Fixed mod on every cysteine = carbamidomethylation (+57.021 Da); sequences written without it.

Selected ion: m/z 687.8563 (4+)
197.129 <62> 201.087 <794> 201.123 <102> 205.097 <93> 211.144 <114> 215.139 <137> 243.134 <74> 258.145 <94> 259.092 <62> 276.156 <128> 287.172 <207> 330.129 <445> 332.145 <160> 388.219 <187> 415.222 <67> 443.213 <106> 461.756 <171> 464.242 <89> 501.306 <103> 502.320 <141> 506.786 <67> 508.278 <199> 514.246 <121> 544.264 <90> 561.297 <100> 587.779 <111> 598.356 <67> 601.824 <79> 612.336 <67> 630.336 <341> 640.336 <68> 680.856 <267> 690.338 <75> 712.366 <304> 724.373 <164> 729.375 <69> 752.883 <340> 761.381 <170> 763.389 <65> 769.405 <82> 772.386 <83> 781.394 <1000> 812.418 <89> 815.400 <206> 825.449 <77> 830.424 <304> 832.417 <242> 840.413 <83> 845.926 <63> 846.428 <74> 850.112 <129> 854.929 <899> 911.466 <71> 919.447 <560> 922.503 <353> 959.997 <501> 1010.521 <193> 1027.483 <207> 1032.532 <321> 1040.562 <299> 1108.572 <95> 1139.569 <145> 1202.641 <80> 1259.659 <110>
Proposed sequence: AEELTGKTPIFGGSTGGLLSAAEREEK
Match probability: 99%
Modified residues: none | Molecular formula: C118H194N32O43 | Calculated mass: 2747.3978 Da | Mass error: -0.6 ppm | Precursor neutral mass: 2747.396 Da
Fragment annotation:
197.129 <62>[int LT-H2O] 201.087 <794>[b2] 201.123 <102>[int LS] 205.097 <93>[int FG] 211.144 <114>[int PI] 215.139 <137>[int LT] 243.134 <74>[int EL] 258.145 <94>[y2-H2O] 259.092 <62>[int EE] 276.156 <128>[y2] 287.172 <207>[int TGK] 330.129 <445>[b3] 332.145 <160>[?] 388.219 <187>[int TGKT] 415.222 <67>[?] 443.213 <106>[b4] 461.756 <171>[?] 464.242 <89>[b9^2+] 501.306 <103>[?] 502.320 <141>[?] 506.786 <67>[?] 508.278 <199>[?] 514.246 <121>[?] 544.264 <90>[b5] 561.297 <100>[y4] 587.779 <111>[?] 598.356 <67>[?] 601.824 <79>[y11^2+] 612.336 <67>[?] 630.336 <341>[y12^2+] 640.336 <68>[y19^3+] 680.856 <267>[y13^2+] 690.338 <75>[y5] 712.366 <304>[?] 724.373 <164>[y14^2+] 729.375 <69>[b7] 752.883 <340>[y15^2+] 761.381 <170>[y6] 763.389 <65>[?] 769.405 <82>[y23^3+] 772.386 <83>[y16-H2O^2+] 781.394 <1000>[y16^2+] 812.418 <89>[b8-H2O] 815.400 <206>[?] 825.449 <77>[?] 830.424 <304>[b8] 832.417 <242>[y7] 840.413 <83>[?] 845.926 <63>[y17-H2O^2+] 846.428 <74>[y17-H2O^2+ 13C] 850.112 <129>[y25^3+] 854.929 <899>[y17^2+] 911.466 <71>[y18^2+] 919.447 <560>[y8] 922.503 <353>[?] 959.997 <501>[y19^2+] 1010.521 <193>[y20^2+] 1027.483 <207>[?] 1032.532 <321>[y9] 1040.562 <299>[b10] 1108.572 <95>[?] 1139.569 <145>[?] 1202.641 <80>[y11] 1259.659 <110>[y12]

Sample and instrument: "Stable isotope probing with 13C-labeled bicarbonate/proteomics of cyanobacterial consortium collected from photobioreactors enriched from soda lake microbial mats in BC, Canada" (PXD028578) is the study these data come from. The biological material was derived from Phormidium sp. OSCR. Protease used: trypsin. Spectra were acquired by HCD fragmentation; the instrument was Q Exactive.